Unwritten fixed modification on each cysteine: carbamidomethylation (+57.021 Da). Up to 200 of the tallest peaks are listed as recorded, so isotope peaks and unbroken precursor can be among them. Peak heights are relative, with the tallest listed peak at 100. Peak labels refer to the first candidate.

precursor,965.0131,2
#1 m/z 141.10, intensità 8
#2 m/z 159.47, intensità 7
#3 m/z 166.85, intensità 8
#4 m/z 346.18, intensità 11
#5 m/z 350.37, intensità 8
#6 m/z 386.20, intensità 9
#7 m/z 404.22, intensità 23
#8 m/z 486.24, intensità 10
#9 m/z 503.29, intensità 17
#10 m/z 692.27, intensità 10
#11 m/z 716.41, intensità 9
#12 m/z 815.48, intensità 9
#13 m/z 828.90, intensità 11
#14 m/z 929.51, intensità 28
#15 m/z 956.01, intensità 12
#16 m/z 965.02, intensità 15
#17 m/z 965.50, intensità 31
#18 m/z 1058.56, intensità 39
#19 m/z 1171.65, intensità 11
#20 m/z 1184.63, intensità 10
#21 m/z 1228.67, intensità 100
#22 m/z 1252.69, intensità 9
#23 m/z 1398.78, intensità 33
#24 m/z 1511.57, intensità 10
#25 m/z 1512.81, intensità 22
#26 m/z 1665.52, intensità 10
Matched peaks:
a(2)	141.10
internal PFT	346.18
internal TNGL	386.20
y(3)	404.22
y(4)	503.29
y(6)	716.41
y(7)	815.48
y(8)	929.51
precursor-H2O++	956.01
precursor++	965.02
y(9)	1058.56
y(10)	1171.65
y(11)	1228.67
y(13)	1398.78
y(14)	1512.81
First choice: APFTNGLGLENVNVVTQR (prob. 0.99)
Intensity explained: 74% | Bonds covered: 10 of 17

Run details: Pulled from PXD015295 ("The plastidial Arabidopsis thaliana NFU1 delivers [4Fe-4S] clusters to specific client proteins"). Organism: Arabidopsis thaliana. Sample conditions: material: seedlings; time: 14 days; extract: anti-GFP co-immunoprecipitate. Proteins were digested with trypsin. These spectra were measured on Q Exactive. Charge deconvolution was applied to those fragments whose charge was readable.